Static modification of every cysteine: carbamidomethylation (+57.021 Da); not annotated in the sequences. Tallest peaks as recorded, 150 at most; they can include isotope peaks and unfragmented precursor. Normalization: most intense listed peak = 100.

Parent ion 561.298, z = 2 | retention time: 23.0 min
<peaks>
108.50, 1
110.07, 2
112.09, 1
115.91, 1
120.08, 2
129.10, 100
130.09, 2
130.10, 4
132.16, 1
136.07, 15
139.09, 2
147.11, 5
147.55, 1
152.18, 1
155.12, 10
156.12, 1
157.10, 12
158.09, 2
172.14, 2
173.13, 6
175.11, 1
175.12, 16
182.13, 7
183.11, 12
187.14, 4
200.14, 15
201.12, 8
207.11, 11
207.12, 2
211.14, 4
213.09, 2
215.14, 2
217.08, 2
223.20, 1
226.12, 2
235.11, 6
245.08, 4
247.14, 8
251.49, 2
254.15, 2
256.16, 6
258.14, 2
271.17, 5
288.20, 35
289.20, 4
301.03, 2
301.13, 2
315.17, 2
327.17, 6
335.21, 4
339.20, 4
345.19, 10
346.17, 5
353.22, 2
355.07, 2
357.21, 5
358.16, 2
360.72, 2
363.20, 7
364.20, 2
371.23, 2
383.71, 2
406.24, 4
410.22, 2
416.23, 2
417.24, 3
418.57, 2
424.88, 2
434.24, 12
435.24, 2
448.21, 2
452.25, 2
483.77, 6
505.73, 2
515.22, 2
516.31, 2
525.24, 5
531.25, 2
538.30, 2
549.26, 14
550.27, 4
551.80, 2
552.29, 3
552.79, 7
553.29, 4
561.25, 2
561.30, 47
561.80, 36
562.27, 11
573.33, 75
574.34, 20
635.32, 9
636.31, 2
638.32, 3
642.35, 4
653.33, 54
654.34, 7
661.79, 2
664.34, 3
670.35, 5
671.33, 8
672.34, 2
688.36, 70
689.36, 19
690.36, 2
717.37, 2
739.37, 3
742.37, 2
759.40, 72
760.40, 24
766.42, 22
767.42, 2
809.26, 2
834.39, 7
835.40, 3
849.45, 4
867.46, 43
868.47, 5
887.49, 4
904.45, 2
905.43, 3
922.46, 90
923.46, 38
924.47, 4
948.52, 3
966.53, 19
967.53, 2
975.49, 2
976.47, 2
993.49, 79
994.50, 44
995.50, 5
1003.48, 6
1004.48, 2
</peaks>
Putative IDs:
#1 KAYAN(deam)GVELR (prob. 99%)
Modifications: deamidation on N5
Elemental formula: C49H80N14O16
Intensity explained: 73%
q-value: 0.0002
Source protein: D-isomer specific 2-hydroxyacid dehydrogenase, NAD-binding (Fjoh_2461, A5FH27)
Position in protein: 136-145
Organism: Flavobacterium johnsoniae
Precursor neutral mass: 1120.581 Da
Residues the ladder does not order: none
Explained peaks: internal-GV-CO at 129.10, y8 at 922.46, y9 at 993.49, y5 at 573.33, y7 at 759.40, y6 at 688.36, precursor²⁺ at 561.30, y9+i at 994.50, y8+i at 923.46, precursor²⁺+i at 561.80, y2 at 288.20, y7+i at 760.40, y5+i at 574.34, y6+i at 689.36, y1 at 175.12, b2 at 200.14, immonium Y at 136.07, b5 at 549.26, b2-NH3 at 183.11, internal-GV at 157.10, b4 at 434.24, internal-AY-CO at 207.11, b3-H2O at 345.19, y6-NH3 at 671.33, b8 at 834.39, b2-H2O at 182.13, b3 at 363.20, precursor-NH3²⁺ at 552.79, internal-AY at 235.11, y2-NH3 at 271.17, y6-H2O at 670.35, b3-NH3 at 346.17, y9+2i at 995.50, precursor-NH3²⁺+i at 553.29, b5+i at 550.27, a4 at 406.24, a3 at 335.21, y8+2i at 924.47, internal-GV-CO+i at 130.10, y2+i at 289.20, precursor-H2O²⁺ at 552.29, y3 at 417.24, y8-NH3 at 905.43, b8+i at 835.40, y6+2i at 690.36, y9-H2O at 975.49, y8-H2O at 904.45, y4 at 516.31, b5-H2O at 531.25, b4+i at 435.24, y9-NH3 at 976.47, y1-NH3 at 158.09, y7-NH3 at 742.37, y6-NH3+i at 672.34, a2 at 172.14, b3+i at 364.20, b4-H2O at 416.23, immonium R-NH3 at 112.09

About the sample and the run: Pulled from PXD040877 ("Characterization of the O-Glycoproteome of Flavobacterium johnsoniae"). Sampled organism(s): Flavobacterium johnsoniae UW101. The study characterises the O-glycoproteome of the gliding Bacteroidota bacterium Flavobacterium johnsoniae, identifying glycosylation sites and the major glycan structure. Cells were fractionated into membrane (cell envelope), soluble and culture fluid fractions. Each fraction was separated by SDS-PAGE into 12 bands and analysed. Recorded for this sample: strain: UW101; material: soluble fraction; extract: SDS-PAGE gel bands, trypsin digest. Digestion protease: trypsin. The peptides were measured on Orbitrap Fusion Lumos.